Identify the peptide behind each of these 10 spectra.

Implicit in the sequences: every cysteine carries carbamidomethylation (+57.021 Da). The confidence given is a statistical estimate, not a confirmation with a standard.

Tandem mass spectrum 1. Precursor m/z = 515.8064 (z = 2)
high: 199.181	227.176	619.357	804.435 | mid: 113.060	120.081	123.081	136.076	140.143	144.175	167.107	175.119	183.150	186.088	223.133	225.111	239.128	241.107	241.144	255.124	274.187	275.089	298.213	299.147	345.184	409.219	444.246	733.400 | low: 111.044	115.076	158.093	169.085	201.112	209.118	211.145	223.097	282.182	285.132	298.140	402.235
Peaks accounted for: 136.076 [imm Y], 158.093 [y1-NH3+], 175.119 [y1+], 183.150 [internal-PL-CO], 186.088 [internal-AN], 199.181 [a2+], 211.145 [internal-PL], 227.176 [b2+], 282.182 [internal-PLA], 298.213 [b3+], 409.219 [y3+], 619.357 [y5+], 733.400 [y6+], 804.435 [y7+]
Plausible peptides:
  LIANPLAYR | 0.99
Elemental formula: C48H79N13O12 | Intensity explained: 62% | Backbone bonds with an ion: 5 of 8 | Organism: Synechococcus elongatus

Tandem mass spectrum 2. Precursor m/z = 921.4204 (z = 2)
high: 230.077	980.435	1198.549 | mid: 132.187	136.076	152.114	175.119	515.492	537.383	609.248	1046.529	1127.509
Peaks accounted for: 136.076 [imm Y], 175.119 [y1+], 230.077 [b2+], 980.435 [y8+], 1127.509 [y9+], 1198.549 [y10+]
Plausible peptides:
  DNAETIAFYQGEAQER | 0.90
Elemental formula: C78H116N22O30 | Intensity explained: 72% | Backbone bonds with an ion: 5 of 15

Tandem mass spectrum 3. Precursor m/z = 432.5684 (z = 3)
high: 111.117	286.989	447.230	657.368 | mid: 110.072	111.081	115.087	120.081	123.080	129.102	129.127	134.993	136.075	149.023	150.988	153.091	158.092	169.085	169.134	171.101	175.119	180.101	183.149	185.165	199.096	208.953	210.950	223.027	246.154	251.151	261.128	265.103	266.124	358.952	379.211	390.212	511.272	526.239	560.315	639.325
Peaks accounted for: 110.072 [imm H], 158.092 [y1-NH3+], 175.119 [y1+], 261.128 [b2+], 379.211 [internal-IHQ], 390.212 [y4+], 447.230 [y5+], 511.272 [b4+], 560.315 [y6+], 639.325 [b5+], 657.368 [y7+]
Plausible peptides:
  IM(ox)IHQPLGGTGR | 0.99
Elemental formula: C55H94N18O16S | Intensity explained: 37% | Backbone bonds with an ion: 7 of 11 | Organism: Synechococcus elongatus

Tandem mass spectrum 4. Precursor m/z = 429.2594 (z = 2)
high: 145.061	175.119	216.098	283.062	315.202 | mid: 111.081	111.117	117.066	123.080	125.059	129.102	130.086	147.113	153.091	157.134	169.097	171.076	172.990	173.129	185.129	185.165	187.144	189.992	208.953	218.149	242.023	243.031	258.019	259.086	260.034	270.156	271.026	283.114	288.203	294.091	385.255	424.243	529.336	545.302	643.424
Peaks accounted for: 117.066 [a2+], 129.102 [y1-H2O+], 130.086 [y1-NH3+], 145.061 [b2+], 147.113 [y1+], 216.098 [b3+], 218.149 [y2+], 315.202 [y3+], 529.336 [y5+]
Plausible peptides:
  SGAITLPAK | 0.99
Elemental formula: C38H68N10O12 | Intensity explained: 40% | Backbone bonds with an ion: 6 of 8

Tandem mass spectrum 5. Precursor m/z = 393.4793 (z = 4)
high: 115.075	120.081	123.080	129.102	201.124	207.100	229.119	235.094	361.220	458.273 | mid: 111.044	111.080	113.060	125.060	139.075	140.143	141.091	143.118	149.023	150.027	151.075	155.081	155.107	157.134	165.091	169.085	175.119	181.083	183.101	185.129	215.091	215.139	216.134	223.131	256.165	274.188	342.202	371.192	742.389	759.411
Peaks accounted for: 120.081 [imm F], 175.119 [y1+], 201.124 [a2+], 229.119 [b2+], 256.165 [internal-IAA], 274.188 [y2+], 342.202 [b3+], 361.220 [y3+], 458.273 [y4+], 742.389 [y7-NH3+], 759.411 [y7+]
Plausible peptides:
  VEIAAISKPGFPSVR | 0.99
Elemental formula: C72H119N19O20 | Intensity explained: 39% | Backbone bonds with an ion: 7 of 14

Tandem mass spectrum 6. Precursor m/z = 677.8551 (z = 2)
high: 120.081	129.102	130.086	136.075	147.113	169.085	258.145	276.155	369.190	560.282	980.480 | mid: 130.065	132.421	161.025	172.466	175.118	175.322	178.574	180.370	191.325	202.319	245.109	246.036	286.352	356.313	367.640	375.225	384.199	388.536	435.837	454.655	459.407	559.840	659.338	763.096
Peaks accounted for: 120.081 [imm F], 129.102 [y1-H2O+], 130.086 [y1-NH3+], 136.075 [imm Y], 147.113 [y1+], 258.145 [y2-H2O+], 276.155 [y2+], 369.190 [b3+], 375.225 [y3+], 980.480 [b8+]
Plausible peptides:
  RPDYISTFVEK | 0.90
Elemental formula: C62H95N15O19 | Intensity explained: 54% | Backbone bonds with an ion: 4 of 10

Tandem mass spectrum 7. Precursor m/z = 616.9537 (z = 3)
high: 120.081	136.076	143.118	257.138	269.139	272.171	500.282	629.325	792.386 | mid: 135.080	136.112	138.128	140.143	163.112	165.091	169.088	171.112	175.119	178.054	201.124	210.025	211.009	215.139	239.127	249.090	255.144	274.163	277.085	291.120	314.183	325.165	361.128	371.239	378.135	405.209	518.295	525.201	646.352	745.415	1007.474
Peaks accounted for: 120.081 [imm F], 136.076 [imm Y], 143.118 [a2+], 171.112 [b2+], 175.119 [y1+], 249.090 [internal-TM(ox)], 255.144 [y2-NH3+], 272.171 [y2+], 277.085 [internal-M(ox)E], 371.239 [y3+], 378.135 [internal-TM(ox)E], 500.282 [y4+], 525.201 [internal-FTM(ox)E], 629.325 [y5+], 792.386 [y6+], 1007.474 [y8+]
Plausible peptides:
  GIFTM(ox)EFSQYEEVPR | 0.99
Elemental formula: C83H121N19O27S | Intensity explained: 63% | Backbone bonds with an ion: 8 of 14 | Organism: Synechococcus elongatus

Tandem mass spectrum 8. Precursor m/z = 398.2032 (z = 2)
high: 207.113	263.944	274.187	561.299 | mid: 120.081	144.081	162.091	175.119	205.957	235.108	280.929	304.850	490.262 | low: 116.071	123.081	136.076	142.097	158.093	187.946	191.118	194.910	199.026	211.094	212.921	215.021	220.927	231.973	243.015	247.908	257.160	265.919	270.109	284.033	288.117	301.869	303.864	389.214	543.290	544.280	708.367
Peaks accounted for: 120.081 [imm F], 158.093 [y1-NH3+], 175.119 [y1+], 207.113 [a2+], 235.108 [b2+], 257.160 [y2-NH3+], 270.109 [internal-ATD-H2O], 274.187 [y2+], 288.117 [internal-ATD], 389.214 [y3+], 490.262 [y4+], 543.290 [y5-H2O+], 561.299 [y5+], 708.367 [y6+]
Plausible peptides:
  SFATDVR | 0.99
Elemental formula: C34H54N10O12 | Intensity explained: 68% | Backbone bonds with an ion: 6 of 6 | Organism: Synechococcus elongatus

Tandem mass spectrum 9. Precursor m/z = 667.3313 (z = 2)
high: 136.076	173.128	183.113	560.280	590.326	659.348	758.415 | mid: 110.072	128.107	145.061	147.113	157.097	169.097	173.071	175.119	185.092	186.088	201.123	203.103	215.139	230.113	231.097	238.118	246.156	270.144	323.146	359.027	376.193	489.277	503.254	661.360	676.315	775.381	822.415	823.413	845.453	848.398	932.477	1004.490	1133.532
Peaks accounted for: 147.113 [y1+], 173.128 [a2+], 183.113 [b2-H2O+], 201.123 [b2+], 676.315 [y6+], 775.381 [y7+], 1004.490 [y9+], 1133.532 [y10+]
Plausible peptides:
  VTETQVDDEAVK | 0.90
Elemental formula: C55H92N14O24 | Intensity explained: 24% | Backbone bonds with an ion: 5 of 11

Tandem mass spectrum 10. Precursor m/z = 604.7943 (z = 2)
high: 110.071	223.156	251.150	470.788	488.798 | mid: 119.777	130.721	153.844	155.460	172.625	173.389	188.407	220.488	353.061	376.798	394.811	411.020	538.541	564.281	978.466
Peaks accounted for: 110.071 [imm H], 223.156 [a2+], 251.150 [b2+], 564.281 [y4+]
Plausible peptides:
  HLEQHPEYR | 0.90
Elemental formula: C53H77N17O16 | Intensity explained: 37% | Backbone bonds with an ion: 2 of 8 | Organism: Synechococcus elongatus

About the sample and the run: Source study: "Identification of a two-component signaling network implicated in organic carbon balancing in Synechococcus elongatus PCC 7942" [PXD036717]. Sampled organism(s): Synechococcus elongatus PCC 7942 = FACHB-805. Peptides were produced with trypsin as the protease. What were the spectra measured on? Q Exactive. Charge deconvolution was applied to those fragments whose charge was readable.